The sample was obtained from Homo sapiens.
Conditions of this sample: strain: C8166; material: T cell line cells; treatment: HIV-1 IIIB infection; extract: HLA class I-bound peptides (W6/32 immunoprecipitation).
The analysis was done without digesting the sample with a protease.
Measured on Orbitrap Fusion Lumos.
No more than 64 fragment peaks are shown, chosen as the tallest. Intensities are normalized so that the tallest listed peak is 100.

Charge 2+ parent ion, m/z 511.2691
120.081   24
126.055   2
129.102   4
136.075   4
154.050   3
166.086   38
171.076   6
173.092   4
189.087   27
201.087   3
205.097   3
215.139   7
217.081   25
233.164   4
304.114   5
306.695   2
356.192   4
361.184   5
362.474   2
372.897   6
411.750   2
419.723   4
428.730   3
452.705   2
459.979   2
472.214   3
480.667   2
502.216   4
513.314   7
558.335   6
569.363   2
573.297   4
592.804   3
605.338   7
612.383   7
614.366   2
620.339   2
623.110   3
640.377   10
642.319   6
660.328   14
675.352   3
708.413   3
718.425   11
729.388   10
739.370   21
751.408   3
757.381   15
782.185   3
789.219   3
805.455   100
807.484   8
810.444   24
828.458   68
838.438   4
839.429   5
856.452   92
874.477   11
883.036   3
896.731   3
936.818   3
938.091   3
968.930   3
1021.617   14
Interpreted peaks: 120.081 immonium F; 166.086 y1; 189.087 a2; 217.081 b2; 304.114 b3; 419.723 b8-H2O++; 428.730 b8++; 573.297 b5; 605.338 y5; 642.319 b6-H2O; 660.328 b6; 718.425 y6; 729.388 a7; 739.370 b7-H2O; 757.381 b7; 805.455 y7; 828.458 a8; 838.438 b8-H2O; 839.429 b8-NH3; 856.452 b8
Best hit: SESLRSPVF 0.99
Chemical formula: C45H72N12O15 | Monoisotopic mass: 1020.5240 Da | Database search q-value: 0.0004 | Protein match: Partner and localizer of BRCA2 (PALB2, Q86YC2) | Protein positions: 1082-1090 | Taxon: Homo sapiens | Order taken from the database: S1-E2